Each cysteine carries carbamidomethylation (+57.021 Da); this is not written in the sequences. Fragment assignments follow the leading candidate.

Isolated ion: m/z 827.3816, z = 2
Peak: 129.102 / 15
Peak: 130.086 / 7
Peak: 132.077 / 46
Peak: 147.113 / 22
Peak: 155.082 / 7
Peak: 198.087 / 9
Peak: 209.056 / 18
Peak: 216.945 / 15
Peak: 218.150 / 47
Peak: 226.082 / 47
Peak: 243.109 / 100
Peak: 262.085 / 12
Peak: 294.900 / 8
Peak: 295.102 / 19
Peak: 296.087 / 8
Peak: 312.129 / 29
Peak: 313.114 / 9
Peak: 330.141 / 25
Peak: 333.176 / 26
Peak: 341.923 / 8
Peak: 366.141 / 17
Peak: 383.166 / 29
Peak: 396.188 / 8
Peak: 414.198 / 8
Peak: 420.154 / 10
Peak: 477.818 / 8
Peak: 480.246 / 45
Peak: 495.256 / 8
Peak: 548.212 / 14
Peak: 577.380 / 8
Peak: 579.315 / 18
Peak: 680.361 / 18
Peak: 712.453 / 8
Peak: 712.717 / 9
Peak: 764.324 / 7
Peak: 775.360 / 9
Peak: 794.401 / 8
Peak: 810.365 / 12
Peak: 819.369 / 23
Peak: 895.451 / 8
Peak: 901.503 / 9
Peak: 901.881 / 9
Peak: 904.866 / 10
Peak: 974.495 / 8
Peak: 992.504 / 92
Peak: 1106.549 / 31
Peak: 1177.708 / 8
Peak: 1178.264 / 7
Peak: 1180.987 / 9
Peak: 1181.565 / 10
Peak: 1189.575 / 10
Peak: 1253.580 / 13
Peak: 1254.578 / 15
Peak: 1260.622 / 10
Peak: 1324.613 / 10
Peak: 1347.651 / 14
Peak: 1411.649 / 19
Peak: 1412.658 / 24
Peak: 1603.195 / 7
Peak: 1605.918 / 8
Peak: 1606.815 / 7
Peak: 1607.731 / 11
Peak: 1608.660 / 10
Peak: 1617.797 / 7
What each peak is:
147.113,y1
218.150,y2
333.176,y3
480.246,y4
579.315,y5
680.361,y6
794.401,y7
895.451,y8
992.504,y9
1106.549,y10
1253.580,y11
1324.613,y12
1411.649,y13
243.109,b2
330.141,b3
548.212,b5
129.102,y1-H2O
130.086,y1-NH3
974.495,y9-H2O
1260.622,y12-CH4SO
1347.651,y13-CH4SO
226.082,b2-NH3
312.129,b3-H2O
313.114,b3-NH3
383.166,b4-H2O
262.085,internal M[+15.9949]N
414.198,internal PTNT
420.154,internal SAM[+15.9949]N
1254.578,y11 isotope
1412.658,y13 isotope
Proposed peptide: NQSAM[+15.9949]NPTNTVFDAK (99%)
Modifications: oxidation on M5
Formula: C68H108N20O26S
Calculated mass: 1652.7464 Da
Mass error: +1.3 ppm
Cleavages seen: 13 of 14
Protein match: non-chaperonin molecular chaperone ATPase (A0A0F7ST05)
Protein positions: 61-75
Taxon: Phaffia rhodozyma
Order taken from the database: N1-Q2

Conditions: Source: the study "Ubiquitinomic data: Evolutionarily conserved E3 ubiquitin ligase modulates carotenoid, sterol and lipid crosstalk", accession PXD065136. This sample is of Phaffia rhodozyma origin. Conditions of this sample: strain: CBS 6938; material: cells; time: 12 h culture; extract: K-ε-GG ubiquitin remnant peptide enrichment. Digestion enzyme: trypsin. Instrument: Q Exactive HF-X, HCD.